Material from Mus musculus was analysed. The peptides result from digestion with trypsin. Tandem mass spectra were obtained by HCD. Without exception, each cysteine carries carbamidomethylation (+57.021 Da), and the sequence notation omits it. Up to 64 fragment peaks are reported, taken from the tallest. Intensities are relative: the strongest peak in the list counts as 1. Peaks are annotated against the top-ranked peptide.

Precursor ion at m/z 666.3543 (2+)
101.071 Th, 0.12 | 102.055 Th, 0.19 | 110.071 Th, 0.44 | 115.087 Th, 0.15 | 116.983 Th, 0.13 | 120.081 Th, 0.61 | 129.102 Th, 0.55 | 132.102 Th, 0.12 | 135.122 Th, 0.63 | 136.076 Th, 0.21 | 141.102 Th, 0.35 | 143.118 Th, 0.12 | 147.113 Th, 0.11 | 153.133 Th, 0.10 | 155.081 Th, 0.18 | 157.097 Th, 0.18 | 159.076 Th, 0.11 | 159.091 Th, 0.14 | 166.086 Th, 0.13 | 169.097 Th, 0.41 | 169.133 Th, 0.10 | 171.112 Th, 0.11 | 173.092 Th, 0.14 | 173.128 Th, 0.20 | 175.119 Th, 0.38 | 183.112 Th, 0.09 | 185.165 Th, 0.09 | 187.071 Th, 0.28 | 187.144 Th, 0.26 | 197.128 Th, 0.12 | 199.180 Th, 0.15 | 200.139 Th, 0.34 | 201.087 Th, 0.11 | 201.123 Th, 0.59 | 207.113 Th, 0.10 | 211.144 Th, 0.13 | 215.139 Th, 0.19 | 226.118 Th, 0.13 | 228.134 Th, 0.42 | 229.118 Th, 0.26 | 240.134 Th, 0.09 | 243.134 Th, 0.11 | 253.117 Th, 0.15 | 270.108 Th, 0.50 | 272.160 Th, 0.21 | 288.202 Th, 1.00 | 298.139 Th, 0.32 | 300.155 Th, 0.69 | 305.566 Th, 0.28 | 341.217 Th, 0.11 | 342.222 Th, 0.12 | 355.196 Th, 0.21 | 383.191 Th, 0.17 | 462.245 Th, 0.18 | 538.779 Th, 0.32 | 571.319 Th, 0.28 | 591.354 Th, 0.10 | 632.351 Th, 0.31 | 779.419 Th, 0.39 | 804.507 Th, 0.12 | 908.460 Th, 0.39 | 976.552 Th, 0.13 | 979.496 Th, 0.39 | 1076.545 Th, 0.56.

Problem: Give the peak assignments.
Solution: y(1)+ +R = 175.119 | y(3)+ +WT = 462.245 | y(5)+ +GI = 632.351 | y(6)+ +F = 779.419 | y(7)+ +E = 908.460 | y(8)+ +A = 979.496 | y(9)+ +P = 1076.545 | y(9)++ = 538.779 | b(2)+ +VG = 157.097 | a(2)+ = 129.102 | internal PAE = 298.139 | imm. E = 102.055 | imm. F = 120.081 | imm. W = 159.091

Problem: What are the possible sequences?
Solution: VGVPAEFGIWTR
Estimated probability: 0.90
Other possibilities: none in contention